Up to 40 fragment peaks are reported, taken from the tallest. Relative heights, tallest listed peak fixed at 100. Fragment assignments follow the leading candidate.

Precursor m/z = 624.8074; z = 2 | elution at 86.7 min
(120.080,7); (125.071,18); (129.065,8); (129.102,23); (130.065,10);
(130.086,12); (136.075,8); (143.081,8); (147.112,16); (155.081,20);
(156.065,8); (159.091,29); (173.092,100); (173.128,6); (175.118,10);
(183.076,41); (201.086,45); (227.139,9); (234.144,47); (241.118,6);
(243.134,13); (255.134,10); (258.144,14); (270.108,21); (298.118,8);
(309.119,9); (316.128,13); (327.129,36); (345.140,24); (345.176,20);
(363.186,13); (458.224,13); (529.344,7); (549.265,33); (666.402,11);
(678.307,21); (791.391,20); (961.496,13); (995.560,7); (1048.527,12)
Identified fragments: 173.092 is a2+, 234.144 is y2+, 201.086 is b2+, 183.076 is b2-H2O+, 327.129 is b4-H2O+, 549.265 is y4+, 159.091 is Imm-W, 345.140 is b4+, 129.102 is y1-H2O+, 678.307 is y5+, 270.108 is b3-H2O+, 791.391 is y6+, 345.176 is y3-H2O+, 147.112 is y1+, 258.144 is SGL internal, 316.128 is EW internal, 961.496 is y8+, 363.186 is y3+, 458.224 is b5+, 243.134 is LE internal, 1048.527 is y9+, 130.086 is y1-NH3+, 298.118 is EW-H2O internal
Possible identities:
1) (+26)-SSSGLLEWESK, probable, 90%
Mods: an acetaldehyde adduct on the N-terminus
Bonds covered: 9 of 10
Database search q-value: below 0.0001
Protein match: Heterogeneous nuclear ribonucleoprotein L (HNRNPL, P14866)
Taxon: Homo sapiens

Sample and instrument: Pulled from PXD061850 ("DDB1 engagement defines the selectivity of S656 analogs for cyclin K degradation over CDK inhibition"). The biological material was derived from Homo sapiens. OCI-AML5 cells treated with DMSO or 8 µM S656 for 5 h, lysed in Triton X-100 buffer, trypsin digested; Q Exactive HF with FAIMS stepping six compensation voltages, m/z 540-661 window; PEAKS X Pro and DEP analysis. Experimental condition: strain: OCI-AML5; material: cells. Peptides were produced with trypsin as the protease. Instrument: Q Exactive HF (fragmentation by HCD).